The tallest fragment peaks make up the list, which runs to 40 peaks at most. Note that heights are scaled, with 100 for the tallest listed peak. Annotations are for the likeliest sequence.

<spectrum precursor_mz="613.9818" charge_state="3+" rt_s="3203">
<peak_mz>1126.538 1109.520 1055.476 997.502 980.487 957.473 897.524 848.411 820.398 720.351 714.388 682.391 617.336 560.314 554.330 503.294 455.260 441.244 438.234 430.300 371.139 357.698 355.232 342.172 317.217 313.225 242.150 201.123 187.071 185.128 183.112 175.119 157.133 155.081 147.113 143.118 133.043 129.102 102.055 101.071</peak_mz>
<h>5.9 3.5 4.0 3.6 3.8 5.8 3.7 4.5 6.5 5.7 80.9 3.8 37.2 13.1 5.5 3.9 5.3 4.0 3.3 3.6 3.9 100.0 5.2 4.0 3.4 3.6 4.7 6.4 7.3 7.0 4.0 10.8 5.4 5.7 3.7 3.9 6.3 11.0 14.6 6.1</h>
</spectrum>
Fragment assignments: 175.119: y1, 503.294: y5, 560.314: y6, 617.336: y7, 714.388: y8, 357.698: y8++, 957.473: y11, 185.128: b2, 242.150: b3, 455.260: b5, 554.330: b6, 682.391: b7, 997.502: b11, 1126.538: b12, 438.234: b5-NH3, 980.487: b11-NH3, 1109.520: b12-NH3, 157.133: a2, 155.081: int PG, 183.112: int SI-H2O, 187.071: int GE, 201.123: int SI, 441.244: int VNVQ, 101.071: imm. Q, 102.055: imm. E
Rank 1: IAGVNVQNSGGEPGGGASIR
P(correct): 99%
Modified residues: none | Precursor mass error: +0.0 ppm | Cleavages seen: 12 of 19

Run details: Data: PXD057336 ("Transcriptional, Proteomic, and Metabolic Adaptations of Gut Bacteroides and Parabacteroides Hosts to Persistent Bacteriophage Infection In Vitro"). The proteins underwent trypsin digestion. The spectra come from Orbitrap Exploris 480, and fragmentation was by HCD.